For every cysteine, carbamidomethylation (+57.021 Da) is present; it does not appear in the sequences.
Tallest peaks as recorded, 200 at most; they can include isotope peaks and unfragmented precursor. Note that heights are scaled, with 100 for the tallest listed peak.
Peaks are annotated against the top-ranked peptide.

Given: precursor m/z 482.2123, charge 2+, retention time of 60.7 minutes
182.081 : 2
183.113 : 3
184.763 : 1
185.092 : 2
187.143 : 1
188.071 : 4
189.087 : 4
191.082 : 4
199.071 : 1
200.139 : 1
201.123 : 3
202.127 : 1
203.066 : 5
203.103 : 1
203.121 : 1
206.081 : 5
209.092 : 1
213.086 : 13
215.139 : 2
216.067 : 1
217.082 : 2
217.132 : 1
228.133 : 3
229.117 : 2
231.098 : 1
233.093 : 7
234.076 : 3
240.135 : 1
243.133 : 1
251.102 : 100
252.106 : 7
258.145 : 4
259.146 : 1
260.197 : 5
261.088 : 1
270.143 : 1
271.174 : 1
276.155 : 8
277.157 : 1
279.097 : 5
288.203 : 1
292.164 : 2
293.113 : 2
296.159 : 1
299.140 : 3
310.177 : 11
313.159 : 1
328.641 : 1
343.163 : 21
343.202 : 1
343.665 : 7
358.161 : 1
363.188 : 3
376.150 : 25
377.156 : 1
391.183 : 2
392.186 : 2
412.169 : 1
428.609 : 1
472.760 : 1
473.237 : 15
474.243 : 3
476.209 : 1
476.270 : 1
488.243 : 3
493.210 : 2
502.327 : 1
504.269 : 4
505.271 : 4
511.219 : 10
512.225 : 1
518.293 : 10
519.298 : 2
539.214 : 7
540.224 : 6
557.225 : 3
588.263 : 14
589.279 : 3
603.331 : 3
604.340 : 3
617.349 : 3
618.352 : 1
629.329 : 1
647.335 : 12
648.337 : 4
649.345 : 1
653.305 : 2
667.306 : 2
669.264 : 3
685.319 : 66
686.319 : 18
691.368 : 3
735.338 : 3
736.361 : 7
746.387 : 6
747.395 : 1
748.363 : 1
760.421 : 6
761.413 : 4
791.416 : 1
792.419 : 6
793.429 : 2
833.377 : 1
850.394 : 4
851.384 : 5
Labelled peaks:
182.081	y1
185.092	int. PD-CO
213.086	int. PD
251.102	a2
252.106	a2 isotope
261.088	b2-H2O
279.097	b2
292.164	y2-H2O
310.177	y2
343.163	y5++
343.665	y5++ isotope
376.150	b3
377.156	b3 isotope
473.237	y3
474.243	y3 isotope
539.214	int. YPDY
588.263	y4
667.306	y5-H2O
685.319	y5
686.319	y5 isotope
Sequence: DYPDYKY
Probability correct: 55%
Next best: DYPDYYK, 45%
Another sequence also explains some of the peaks.

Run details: Sample source (organism): Homo sapiens. Conditions of this sample: run type: fraction series; material: cell lysate tryptic digest; method: 2D SCX-RP UHPLC-MS/MS, long gradients; fraction: SCX 10 mM salt step. Fragmentation: HCD.